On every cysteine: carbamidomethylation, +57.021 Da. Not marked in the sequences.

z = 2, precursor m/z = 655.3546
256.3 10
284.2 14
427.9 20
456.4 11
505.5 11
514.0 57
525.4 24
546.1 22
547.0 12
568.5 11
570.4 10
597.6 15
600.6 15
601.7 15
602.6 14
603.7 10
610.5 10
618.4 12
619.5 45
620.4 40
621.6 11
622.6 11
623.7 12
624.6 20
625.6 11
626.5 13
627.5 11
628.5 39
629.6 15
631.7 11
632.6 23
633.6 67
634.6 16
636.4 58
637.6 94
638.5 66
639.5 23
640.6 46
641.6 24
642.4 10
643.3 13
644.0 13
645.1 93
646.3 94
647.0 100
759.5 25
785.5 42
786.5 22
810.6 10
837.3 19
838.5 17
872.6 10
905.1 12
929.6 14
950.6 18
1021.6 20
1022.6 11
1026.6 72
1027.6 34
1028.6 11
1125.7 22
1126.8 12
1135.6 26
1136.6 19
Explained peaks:
  256.3 a2
  284.2 b2
  514.0 y10(2+)
  525.4 b5
  570.4 y5-NH3
  646.3 precursor-H2O(2+)
  785.5 y7
  786.5 y7 isotope
  837.3 b8
  872.6 y8
  929.6 y9
  950.6 b9
  1021.6 b10
  1022.6 b10 isotope
  1026.6 y10
  1027.6 y10 isotope
  1125.7 y11
  1126.8 y11 isotope
  1135.6 b11
  1136.6 b11 isotope
Hits: {"[Formyl]-RVPGSPTNLANR": "leaning, 75%", "anything else": "doubtful, 25%"}
Precursor neutral mass: 1308.695 Da

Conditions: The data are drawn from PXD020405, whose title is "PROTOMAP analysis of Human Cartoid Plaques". Taxon: Homo sapiens. Sample details: material: carotid atherosclerotic plaque tissue; clinical group: carotid atherosclerosis; method: SDS-PAGE in-gel tryptic digest, label-free LC-MS/MS; fraction: gel band 1. Protease for the digest: trypsin. The method of fragmentation was CID. Low-resolution MS/MS; allow 0.5 m/z on fragment masses.